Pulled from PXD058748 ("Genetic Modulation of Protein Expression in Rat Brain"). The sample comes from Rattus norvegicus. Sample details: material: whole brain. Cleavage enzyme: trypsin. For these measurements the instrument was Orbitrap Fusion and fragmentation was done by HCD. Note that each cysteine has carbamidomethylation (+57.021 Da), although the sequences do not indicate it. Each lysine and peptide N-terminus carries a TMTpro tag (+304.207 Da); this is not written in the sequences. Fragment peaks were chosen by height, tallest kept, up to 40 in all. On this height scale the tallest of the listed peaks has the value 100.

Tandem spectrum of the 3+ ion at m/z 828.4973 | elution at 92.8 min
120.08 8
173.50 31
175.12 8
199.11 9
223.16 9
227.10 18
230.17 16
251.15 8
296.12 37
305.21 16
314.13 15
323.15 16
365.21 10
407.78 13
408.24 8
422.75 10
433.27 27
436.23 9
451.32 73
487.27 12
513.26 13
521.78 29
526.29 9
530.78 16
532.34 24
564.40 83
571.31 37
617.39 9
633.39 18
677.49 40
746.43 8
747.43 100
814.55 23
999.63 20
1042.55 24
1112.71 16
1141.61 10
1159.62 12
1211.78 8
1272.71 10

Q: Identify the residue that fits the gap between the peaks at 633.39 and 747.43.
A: The match is asparagine (N): gap 114.04, residue mass 114.04.

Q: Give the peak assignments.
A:
  199.11 internal-PE-28
  223.16 internal-HI-28
  227.10 internal-PE
  251.15 internal-HI
  296.12 internal-PES-18
  305.21 cleaved tag
  314.13 internal-PES
  323.15 internal-GQH
  407.78 y4^2
  433.27 b1
  436.23 internal-IGQH
  451.32 y1
  526.29 internal-PESVL
  532.34 b2
  564.40 y2
  633.39 b3
  677.49 y3
  747.43 b4
  814.55 y4
  999.63 y6
  1042.55 b7-18
  1112.71 y7
  1141.61 b8-18
  1159.62 b8
  1211.78 y8
  1272.71 b9

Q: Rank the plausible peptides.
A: QVTNPESVLVIGQHILK
Reliability: 0.99

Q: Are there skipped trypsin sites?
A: There are none.

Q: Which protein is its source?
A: Tyrosine--tRNA ligase, mitochondrial (Yars2, Q5I0L3), residues 434 to 450.

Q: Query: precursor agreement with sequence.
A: Theoretical m/z = 828.4996, thus error = -2.7 ppm.